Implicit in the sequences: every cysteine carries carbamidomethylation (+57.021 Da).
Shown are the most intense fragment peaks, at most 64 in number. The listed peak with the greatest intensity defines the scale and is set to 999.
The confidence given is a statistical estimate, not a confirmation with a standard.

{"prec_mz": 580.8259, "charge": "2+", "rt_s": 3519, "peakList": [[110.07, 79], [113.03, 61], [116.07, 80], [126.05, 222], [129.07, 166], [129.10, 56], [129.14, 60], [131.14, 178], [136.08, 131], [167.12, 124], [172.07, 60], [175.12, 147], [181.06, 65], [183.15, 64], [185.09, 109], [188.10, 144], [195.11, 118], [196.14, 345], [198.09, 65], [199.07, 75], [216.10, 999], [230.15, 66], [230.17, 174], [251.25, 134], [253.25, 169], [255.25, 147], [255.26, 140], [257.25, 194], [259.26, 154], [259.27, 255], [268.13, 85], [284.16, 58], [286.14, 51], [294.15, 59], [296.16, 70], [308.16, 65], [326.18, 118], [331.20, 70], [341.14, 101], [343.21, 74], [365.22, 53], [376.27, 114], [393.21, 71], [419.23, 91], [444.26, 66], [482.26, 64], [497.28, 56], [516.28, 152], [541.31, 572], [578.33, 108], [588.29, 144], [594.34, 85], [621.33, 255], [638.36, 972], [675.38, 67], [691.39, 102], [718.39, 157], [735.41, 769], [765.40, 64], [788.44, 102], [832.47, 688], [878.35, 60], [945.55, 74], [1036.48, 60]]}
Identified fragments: 175.12 = y1 +R; 343.21 = y3 +PA; 444.26 = y4 +T; 541.31 = y5 +P; 638.36 = y6 +P; 735.41 = y7 +P; 832.47 = y8 +P; 945.55 = y9 +L; 216.10 = b2 +TN; 326.18 = y3-NH3; 621.33 = y6-NH3; 718.39 = y7-NH3; 198.09 = b2-H2O; 199.07 = b2-NH3; 188.10 = a2; 167.12 = internal PP-CO; 195.11 = internal PP; 296.16 = internal PPT; 393.21 = internal PPPT
Suggested sequence: TNLPPPPTPAR 0.99
PTMs: none | Monoisotopic mass: 1159.6350 Da | Protein: Wiskott-Aldrich syndrome protein (MGAL_10B032976, A0A8B6BI43) | Protein's organism: Mytilus galloprovincialis | Precursor neutral mass: 1159.637 Da | Order taken from the database: T1-N2, P9-A10

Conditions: The biological source of the sample is Mytilus galloprovincialis. The sample: run type: fraction series; material: hemocytes; tmt mix: 5 control and 5 Vibrio splendidus infected pools; fraction: high pH fraction 2. Protein cleavage by trypsin. Acquired on LTQ Orbitrap Elite.